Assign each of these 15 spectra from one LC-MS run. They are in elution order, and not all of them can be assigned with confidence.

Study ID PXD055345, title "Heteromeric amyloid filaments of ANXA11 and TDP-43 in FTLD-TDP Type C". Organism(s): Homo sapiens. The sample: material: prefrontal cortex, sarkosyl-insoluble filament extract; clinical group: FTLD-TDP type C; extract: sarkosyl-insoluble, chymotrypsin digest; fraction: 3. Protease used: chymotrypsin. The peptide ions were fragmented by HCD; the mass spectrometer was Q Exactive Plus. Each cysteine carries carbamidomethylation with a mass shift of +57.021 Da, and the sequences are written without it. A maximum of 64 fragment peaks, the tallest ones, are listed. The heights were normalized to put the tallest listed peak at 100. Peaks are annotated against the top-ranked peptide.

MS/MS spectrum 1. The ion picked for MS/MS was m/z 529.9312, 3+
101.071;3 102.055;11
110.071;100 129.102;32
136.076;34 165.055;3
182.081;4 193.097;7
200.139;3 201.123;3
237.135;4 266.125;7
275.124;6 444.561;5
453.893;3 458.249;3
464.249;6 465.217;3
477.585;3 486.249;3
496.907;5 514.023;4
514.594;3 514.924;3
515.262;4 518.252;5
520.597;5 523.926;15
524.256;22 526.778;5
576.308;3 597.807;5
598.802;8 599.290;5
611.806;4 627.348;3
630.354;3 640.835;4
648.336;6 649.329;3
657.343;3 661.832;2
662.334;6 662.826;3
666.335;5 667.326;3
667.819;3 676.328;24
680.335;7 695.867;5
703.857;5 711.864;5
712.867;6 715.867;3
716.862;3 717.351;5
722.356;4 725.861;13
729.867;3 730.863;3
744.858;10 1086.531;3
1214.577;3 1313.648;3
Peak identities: no assignments
Match: no peptide assigned

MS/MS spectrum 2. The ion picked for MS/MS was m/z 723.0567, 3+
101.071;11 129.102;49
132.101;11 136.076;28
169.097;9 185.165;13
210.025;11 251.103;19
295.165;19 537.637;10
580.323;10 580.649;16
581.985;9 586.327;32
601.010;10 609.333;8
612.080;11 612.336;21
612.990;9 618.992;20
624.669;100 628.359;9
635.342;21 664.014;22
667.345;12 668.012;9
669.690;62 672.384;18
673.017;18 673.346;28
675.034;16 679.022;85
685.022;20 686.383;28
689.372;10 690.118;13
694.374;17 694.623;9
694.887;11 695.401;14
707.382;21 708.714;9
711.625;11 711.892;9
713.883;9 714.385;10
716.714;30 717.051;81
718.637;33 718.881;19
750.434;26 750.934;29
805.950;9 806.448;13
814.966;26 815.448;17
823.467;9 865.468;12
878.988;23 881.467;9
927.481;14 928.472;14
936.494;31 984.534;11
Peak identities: no assignments
Match: no peptide assigned

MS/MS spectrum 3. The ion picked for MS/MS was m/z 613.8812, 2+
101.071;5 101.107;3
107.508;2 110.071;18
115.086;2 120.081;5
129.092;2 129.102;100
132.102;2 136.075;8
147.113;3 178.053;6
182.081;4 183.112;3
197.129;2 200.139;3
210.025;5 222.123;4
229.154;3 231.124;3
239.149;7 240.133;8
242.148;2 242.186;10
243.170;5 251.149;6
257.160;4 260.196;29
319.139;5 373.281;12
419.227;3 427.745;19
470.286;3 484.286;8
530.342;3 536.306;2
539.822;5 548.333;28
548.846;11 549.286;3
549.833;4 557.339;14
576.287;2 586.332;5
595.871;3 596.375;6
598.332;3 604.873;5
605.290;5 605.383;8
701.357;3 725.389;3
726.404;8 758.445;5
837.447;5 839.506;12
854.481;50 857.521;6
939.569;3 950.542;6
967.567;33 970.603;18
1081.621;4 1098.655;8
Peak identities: no assignments
Match: no confident match

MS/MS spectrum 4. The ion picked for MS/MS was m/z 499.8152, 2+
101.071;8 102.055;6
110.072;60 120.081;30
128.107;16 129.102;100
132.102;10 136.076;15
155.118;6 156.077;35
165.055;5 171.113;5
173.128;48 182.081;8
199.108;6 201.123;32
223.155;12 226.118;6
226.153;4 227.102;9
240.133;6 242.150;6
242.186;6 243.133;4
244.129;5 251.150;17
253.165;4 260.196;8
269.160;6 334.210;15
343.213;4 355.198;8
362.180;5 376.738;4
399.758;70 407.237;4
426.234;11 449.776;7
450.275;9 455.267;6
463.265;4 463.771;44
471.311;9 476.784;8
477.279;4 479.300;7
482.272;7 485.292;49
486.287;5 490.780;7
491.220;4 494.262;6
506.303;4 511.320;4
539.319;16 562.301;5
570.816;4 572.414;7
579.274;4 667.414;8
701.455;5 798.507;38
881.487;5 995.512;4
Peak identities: 132.102 is y1 +L, 260.196 is y2 +K, 572.414 is y5 +KAI, 701.455 is y6 +E, 798.507 is y7 +P, 399.758 is y7^2, 201.123 is b2 +VT, 242.186 is y2-18, 173.128 is a2, 355.198 is int(PEK), 426.234 is int(PEKA), 539.319 is int(PEKAI), 667.414 is int(PEKAIK), 102.055 is E immonium
Match: VTPEKAIKL, 90%
Mass error: -1.3 ppm
Bond coverage: 5 of 8
Residues whose order the peaks leave open: V1-T2, K5-I7

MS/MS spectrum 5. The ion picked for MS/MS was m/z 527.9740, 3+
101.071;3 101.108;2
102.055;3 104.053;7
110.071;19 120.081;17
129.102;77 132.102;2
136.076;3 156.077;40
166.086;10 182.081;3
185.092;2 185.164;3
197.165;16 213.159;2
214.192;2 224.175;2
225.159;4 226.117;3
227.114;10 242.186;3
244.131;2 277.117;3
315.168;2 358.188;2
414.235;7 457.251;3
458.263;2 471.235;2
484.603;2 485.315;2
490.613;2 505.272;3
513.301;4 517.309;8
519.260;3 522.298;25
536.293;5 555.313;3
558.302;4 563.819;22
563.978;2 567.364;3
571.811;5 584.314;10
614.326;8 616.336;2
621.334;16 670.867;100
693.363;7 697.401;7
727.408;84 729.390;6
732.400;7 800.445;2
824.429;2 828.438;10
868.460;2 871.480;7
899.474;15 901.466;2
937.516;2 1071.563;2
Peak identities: no assignments
Match: none found

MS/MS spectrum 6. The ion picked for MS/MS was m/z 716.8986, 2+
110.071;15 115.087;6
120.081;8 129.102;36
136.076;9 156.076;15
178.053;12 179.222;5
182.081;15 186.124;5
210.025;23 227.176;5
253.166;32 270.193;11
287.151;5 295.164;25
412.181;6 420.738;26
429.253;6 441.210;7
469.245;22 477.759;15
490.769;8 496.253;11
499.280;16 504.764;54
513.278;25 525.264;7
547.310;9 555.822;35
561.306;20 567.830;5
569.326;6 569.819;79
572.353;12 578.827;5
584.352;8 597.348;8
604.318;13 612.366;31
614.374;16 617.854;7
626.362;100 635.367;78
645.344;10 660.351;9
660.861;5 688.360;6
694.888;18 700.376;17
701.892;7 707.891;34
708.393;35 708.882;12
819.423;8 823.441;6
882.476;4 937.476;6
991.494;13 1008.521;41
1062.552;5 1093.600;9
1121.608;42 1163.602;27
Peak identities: 182.081 is y1 +Y, 295.164 is y2 +I, 819.423 is y7, 1062.552 is y9 +SR, 1163.602 is y10 +T, 660.351 is y11^2 +R, 270.193 is b2 +IR, 614.374 is b5 +TSR, 420.738 is b7^2 +PE, 477.759 is b8^2 +N, 513.278 is b9^2 +A, 569.819 is b10^2 +I, 626.362 is b11^2 +I, 253.166 is b2-17, 597.348 is b5-17, 823.441 is b7-17, 937.476 is b8-17, 469.245 is b8-17^2, 1008.521 is b9-17, 504.764 is b9-17^2, 1121.608 is b10-17, 561.306 is b10-17^2, 617.854 is b11-17^2, 707.891 is prec-18^2, 708.393 is prec-17^2, 227.176 is int(II), 412.181 is int(PENA), 525.264 is int(PENAI), 136.076 is Y immonium
Match: IRTSRPENAIIY, 99%
Mass error: -0.5 ppm
Bond coverage: 9 of 11
Residues whose order the peaks leave open: S4-R5, P6-E7

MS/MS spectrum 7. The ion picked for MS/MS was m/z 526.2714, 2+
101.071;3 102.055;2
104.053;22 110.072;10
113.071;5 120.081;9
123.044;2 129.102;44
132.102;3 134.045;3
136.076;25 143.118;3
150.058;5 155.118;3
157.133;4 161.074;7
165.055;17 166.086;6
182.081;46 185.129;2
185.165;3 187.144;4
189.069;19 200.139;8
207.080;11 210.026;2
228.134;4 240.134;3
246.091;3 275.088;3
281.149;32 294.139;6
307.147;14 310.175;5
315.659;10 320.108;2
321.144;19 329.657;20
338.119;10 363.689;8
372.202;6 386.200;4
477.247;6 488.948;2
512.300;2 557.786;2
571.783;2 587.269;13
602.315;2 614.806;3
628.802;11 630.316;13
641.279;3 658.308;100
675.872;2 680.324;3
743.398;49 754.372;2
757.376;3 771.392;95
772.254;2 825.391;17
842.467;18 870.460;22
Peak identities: 182.081 is y1 +Y, 281.149 is y2 +V, 587.269 is b5, 294.139 is b5^2, 658.308 is b6 +A, 329.657 is b6^2, 771.392 is b7 +I, 386.200 is b7^2, 870.460 is b8 +V, 641.279 is b6-17, 321.144 is b6-17^2, 754.372 is b7-17, 630.316 is a6, 743.398 is a7, 842.467 is a8, 157.133 is int(AI-28), 185.129 is int(AI), 136.076 is Y immonium
Match: CRGVNAIVY, 85%
Mass error: +0.2 ppm
Bond coverage: 4 of 8
Residues whose order the peaks leave open: C1-N5

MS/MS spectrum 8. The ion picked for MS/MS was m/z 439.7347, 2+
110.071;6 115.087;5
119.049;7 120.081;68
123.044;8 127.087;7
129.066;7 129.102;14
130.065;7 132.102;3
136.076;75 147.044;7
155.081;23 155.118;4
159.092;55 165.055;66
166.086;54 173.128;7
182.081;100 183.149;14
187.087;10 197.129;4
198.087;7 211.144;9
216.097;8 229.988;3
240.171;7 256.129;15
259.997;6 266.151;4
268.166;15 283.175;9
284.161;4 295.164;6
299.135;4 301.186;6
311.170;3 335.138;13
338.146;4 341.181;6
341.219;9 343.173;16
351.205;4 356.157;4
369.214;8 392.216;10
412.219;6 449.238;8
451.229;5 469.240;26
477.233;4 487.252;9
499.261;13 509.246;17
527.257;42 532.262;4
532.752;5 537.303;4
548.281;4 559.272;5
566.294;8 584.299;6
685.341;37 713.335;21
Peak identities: 182.081 is y1 +Y, 295.164 is y2 +L, 392.216 is y3 +P, 449.238 is y4 +G, 129.066 is b2 +AG, 216.097 is b3 +S, 487.252 is b6 +ITG, 584.299 is b7 +P, 198.087 is b3-18, 311.170 is b4-18, 412.219 is b5-18, 469.240 is b6-18, 566.294 is b7-18, 256.129 is int(TGP), 268.166 is int(GPL), 369.214 is int(ITGP), 136.076 is Y immonium
Match: AGSITGPLY, 98%
Mass error: +0.4 ppm
Bond coverage: 6 of 8
Residues whose order the peaks leave open: A1-G2, I4-T5

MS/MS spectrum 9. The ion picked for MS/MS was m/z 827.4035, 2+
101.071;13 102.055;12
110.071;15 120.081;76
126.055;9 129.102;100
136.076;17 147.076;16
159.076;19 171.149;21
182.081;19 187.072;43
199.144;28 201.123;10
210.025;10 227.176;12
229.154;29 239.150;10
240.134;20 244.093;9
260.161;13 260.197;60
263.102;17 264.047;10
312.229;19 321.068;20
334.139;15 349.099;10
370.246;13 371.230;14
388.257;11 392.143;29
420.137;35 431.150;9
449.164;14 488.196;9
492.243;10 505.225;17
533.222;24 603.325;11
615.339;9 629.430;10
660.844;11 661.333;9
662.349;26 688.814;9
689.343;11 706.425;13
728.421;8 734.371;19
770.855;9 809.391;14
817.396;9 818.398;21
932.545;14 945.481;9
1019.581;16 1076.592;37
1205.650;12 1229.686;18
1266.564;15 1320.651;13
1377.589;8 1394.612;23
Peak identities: no assignments
Match: no confident match

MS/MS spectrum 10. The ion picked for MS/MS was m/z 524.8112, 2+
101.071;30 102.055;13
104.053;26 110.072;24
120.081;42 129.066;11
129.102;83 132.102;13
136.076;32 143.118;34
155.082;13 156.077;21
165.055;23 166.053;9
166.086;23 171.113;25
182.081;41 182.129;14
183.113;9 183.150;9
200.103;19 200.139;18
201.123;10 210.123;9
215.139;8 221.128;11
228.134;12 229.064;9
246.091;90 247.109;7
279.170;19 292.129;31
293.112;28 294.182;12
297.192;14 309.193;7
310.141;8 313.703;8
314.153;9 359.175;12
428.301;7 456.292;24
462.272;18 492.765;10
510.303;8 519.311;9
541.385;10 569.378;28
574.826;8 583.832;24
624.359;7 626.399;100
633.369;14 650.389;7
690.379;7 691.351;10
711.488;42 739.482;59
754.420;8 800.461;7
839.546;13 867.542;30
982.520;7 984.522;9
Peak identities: 182.081 is y1 +Y, 310.141 is y2 +Q, 456.292 is b4, 569.378 is b5 +I, 626.399 is b6 +G, 313.703 is b6^2, 739.482 is b7 +L, 867.542 is b8 +Q, 292.129 is y2-18, 293.112 is y2-17, 428.301 is a4, 541.385 is a5, 711.488 is a7, 839.546 is a8, 101.071 is Q immonium, 136.076 is Y immonium
Match: RSLVIGLQY, 90%
Mass error: +0.2 ppm
Bond coverage: 5 of 8
Residues whose order the peaks leave open: R1-V4

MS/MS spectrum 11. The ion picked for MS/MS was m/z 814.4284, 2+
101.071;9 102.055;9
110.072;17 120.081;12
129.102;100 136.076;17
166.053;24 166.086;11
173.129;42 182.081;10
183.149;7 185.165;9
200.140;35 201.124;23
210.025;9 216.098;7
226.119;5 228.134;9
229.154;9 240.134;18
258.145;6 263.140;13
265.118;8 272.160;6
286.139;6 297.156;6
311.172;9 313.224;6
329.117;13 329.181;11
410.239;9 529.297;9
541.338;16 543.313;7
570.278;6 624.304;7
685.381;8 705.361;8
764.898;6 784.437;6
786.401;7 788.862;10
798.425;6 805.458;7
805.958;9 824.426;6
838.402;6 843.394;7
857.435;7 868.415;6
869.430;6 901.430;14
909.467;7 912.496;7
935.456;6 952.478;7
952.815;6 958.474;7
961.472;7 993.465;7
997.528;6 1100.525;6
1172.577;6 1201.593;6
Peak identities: 229.154 is y2 +PL, 541.338 is y5 +VVN, 786.401 is b7, 857.435 is b8 +A, 958.474 is b9 +T, 102.055 is a1
Match: ESELVVEATEVVNPL, 25% / SQITVEEGNVQTLLP, 10%

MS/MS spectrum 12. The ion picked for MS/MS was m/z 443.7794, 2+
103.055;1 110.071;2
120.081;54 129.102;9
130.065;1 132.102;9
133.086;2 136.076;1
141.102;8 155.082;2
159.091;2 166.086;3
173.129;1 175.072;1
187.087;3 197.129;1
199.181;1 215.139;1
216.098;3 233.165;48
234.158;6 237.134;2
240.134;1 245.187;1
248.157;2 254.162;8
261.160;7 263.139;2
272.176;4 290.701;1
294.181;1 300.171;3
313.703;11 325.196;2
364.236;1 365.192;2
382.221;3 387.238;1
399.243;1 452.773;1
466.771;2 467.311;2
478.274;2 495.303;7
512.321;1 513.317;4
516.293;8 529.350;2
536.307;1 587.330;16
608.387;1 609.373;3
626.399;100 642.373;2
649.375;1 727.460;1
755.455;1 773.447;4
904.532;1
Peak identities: 132.102 is y1 +L, 245.187 is y2 +L, 529.350 is y4 +RQ, 626.399 is y5 +P, 313.703 is y5^2, 387.238 is y6^2 +F, 261.160 is b2 +LF, 642.373 is b5 +PRQ, 755.455 is b6 +L, 512.321 is y4-17, 609.373 is y5-17, 233.165 is a2, 727.460 is a6, 254.162 is int(PR), 382.221 is int(PRQ), 495.303 is int(PRQL), 120.081 is F immonium
Match: LFPRQLL, 85%
Mass error: +0.7 ppm
Bond coverage: 5 of 6
Residues whose order the peaks leave open: R4-Q5

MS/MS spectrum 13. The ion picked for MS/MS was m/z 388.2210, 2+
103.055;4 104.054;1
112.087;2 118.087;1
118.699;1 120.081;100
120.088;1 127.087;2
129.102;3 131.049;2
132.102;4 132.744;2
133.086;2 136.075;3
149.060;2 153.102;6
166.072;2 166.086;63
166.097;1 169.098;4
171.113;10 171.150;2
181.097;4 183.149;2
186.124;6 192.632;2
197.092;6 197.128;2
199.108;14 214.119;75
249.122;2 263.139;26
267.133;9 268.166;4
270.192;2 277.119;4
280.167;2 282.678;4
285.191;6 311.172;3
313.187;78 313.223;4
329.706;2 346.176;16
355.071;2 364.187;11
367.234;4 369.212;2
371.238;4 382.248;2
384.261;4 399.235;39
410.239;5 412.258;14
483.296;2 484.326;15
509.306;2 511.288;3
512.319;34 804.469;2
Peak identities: 166.086 is y1 +F, 267.133 is y2 +T, 364.187 is y3 +P, 214.119 is b2 +VN, 313.187 is b3 +V, 412.258 is b4 +V, 509.306 is b5 +P, 249.122 is y2-18, 346.176 is y3-18, 197.092 is b2-17, 186.124 is a2, 285.191 is a3, 384.261 is a4, 171.113 is int(PT-28), 181.097 is int(PT-18), 197.128 is int(VP), 199.108 is int(PT), 410.239 is int(NVVP), 120.081 is F immonium
Match: VNVVPTF, 90%
Mass error: -0.2 ppm
Bond coverage: 5 of 6
Residues whose order the peaks leave open: V1-N2

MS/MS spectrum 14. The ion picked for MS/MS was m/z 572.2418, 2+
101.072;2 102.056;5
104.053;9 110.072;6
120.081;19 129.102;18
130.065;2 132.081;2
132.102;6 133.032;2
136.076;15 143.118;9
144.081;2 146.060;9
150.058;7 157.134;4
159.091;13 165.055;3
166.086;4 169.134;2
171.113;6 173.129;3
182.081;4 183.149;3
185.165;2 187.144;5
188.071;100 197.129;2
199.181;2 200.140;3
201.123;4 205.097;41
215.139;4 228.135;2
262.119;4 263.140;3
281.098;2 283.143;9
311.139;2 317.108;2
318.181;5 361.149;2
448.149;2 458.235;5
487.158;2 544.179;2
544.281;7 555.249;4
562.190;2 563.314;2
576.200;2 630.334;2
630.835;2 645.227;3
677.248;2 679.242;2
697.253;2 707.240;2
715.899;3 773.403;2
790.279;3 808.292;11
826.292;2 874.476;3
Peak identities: 205.097 is y1 +W, 318.181 is y2 +I, 448.149 is b5, 562.190 is b7 +GG, 487.158 is b6-18, 544.179 is b7-18, 707.240 is b8-18, 808.292 is b9-18, 317.108 is int(GGSD), 104.053 is M immonium, 136.076 is Y immonium, 159.091 is W immonium
Match: MGGSDGGYTIW, 90%
Mass error: -1.1 ppm
Bond coverage: 4 of 10
Residues whose order the peaks leave open: M1-D5, Y8-T9

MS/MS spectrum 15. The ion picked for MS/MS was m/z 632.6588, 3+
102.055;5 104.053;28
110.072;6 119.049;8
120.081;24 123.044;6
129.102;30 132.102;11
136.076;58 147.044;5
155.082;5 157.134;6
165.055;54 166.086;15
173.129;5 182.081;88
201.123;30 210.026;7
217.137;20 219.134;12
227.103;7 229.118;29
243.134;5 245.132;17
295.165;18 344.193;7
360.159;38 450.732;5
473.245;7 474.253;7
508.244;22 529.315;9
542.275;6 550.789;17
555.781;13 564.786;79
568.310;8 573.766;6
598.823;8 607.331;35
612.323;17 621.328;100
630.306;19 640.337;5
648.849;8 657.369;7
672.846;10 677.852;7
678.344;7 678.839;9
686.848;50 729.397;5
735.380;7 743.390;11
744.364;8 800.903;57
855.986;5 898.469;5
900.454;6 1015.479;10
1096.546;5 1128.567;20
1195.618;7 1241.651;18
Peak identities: no assignments
Match: no reliable match